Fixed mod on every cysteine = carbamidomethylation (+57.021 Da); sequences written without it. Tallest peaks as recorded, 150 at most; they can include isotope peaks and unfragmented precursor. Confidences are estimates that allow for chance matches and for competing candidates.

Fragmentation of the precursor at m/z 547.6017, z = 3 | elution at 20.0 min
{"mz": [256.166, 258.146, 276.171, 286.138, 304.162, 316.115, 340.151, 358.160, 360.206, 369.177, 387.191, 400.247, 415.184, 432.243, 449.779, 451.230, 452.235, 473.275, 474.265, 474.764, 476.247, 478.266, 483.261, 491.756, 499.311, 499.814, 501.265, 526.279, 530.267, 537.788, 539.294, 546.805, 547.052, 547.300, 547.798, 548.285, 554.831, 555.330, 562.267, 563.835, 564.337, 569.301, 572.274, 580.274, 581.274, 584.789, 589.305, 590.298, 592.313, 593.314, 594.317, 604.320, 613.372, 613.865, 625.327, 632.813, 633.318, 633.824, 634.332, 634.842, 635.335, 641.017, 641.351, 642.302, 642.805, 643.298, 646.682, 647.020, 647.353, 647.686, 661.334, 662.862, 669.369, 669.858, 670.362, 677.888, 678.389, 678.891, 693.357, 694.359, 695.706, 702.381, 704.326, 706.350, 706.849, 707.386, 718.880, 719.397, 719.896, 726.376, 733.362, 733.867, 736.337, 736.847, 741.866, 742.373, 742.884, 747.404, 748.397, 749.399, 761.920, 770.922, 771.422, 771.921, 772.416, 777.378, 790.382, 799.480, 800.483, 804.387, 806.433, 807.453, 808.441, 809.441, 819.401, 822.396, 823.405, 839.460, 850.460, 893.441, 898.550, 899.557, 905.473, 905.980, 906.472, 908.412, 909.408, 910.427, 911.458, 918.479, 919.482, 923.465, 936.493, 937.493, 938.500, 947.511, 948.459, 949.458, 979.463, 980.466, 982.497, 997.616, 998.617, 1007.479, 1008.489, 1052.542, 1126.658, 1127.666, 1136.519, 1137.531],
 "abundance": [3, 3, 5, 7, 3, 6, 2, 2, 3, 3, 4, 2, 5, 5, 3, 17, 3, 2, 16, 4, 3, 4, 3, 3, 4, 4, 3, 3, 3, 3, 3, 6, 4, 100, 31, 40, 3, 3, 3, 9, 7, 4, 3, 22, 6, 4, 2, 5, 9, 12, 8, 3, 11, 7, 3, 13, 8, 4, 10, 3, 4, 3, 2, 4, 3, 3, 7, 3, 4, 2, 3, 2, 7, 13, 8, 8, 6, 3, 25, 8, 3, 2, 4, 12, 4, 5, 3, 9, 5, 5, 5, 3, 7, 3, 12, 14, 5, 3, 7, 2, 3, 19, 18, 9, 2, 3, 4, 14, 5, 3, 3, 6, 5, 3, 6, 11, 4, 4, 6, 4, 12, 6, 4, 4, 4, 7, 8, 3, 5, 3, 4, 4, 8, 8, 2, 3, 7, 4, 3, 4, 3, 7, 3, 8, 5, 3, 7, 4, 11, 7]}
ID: SAAFKENAELEFER
ID confidence: near certain, 99%
Runners-up: none found
Modified residues: none; Precursor error: -0.6 ppm; Matched intensity: 22%; Bond coverage: 12 of 13; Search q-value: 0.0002; Protein: Aconitate hydratase (acnA, Q1DCK3); Protein positions: 137-150; Protein's organism: Myxococcus xanthus
Assigned peaks: 693.357 y5 | 580.274 y4 | 451.230 y3 | 742.373 y12²⁺ iso1 | 632.813 y10²⁺ | 741.866 y12²⁺ | 706.350 y11²⁺ | 1136.519 y9 | 822.396 y6 | 694.359 y5 iso1 | 1007.479 y8 | 633.318 y10²⁺ iso1 | 1137.531 y9 iso1 | 819.401 b8 | 581.274 y4 iso1 | 1008.489 y8 iso1 | 733.362 y12-NH3²⁺ | 893.441 y7 | 706.849 y11²⁺ iso1 | 633.824 y10²⁺ iso2 | 823.405 y6 iso1 | 733.867 y12-NH3²⁺ iso1 | 452.235 y3 iso1 | 562.267 y4-H2O | 804.387 y6-H2O | 304.162 y2 | 777.378 y13²⁺

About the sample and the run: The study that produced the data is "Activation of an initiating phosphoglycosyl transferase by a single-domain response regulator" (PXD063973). The sample was taken from Myxococcus xanthus DK 1622. Recorded for this sample: strain: DK1622 background; material: cells. The sample was digested using trypsin. Acquisition details: instrument Orbitrap Exploris 480, fragmentation HCD.